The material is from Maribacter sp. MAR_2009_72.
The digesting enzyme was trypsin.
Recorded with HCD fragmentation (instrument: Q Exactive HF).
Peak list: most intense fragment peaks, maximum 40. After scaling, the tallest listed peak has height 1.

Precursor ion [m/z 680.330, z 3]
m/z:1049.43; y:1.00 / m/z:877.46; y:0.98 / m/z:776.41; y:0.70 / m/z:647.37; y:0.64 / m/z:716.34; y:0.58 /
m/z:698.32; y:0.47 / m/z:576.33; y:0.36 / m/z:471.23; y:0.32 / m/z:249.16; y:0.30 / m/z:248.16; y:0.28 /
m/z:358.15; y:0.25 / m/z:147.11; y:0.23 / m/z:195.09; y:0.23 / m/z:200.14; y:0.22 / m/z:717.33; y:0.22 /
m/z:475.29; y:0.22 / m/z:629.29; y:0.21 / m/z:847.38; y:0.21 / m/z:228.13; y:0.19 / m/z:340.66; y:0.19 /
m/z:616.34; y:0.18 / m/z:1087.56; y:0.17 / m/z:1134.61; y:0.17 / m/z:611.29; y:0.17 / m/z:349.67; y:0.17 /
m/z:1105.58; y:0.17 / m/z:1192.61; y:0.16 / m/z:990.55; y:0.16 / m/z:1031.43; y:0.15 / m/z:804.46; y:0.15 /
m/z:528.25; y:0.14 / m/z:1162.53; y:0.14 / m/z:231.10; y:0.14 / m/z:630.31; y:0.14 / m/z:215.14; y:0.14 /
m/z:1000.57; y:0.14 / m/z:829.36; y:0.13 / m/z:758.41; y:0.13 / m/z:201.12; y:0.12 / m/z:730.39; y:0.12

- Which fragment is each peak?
  * 147.11 = y(1)
* 248.16 = y(2)
* 475.29 = y(4)
* 576.33 = y(5)
* 647.37 = y(6)
* 776.41 = y(7)
* 877.46 = y(8)
* 990.55 = y(9)
* 1105.58 = y(10)
* 1192.61 = y(11)
* 195.09 = b(2)
* 358.15 = b(3)
* 471.23 = b(4)
* 716.34 = b(7)
* 847.38 = b(8)
* 1049.43 = b(10)
* 1162.53 = b(11)
* 758.41 = y(7)-H2O
* 1087.56 = y(10)-H2O
* 611.29 = b(6)-H2O
* 698.32 = b(7)-H2O
* 349.67 = b(7)-H2O++
* 829.36 = b(8)-H2O
* 1031.43 = b(10)-H2O
* 200.14 = int(NL-CO)
* 215.14 = int(LT)
* 228.13 = int(NL)
* 231.10 = int(TE)

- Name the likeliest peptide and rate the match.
  HGYIGTSMSDLTEATNLTK [0.99]

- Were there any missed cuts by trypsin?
  No missed cleavages.

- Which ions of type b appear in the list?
  b2, b3, b4, b7, b8, b10 and b11.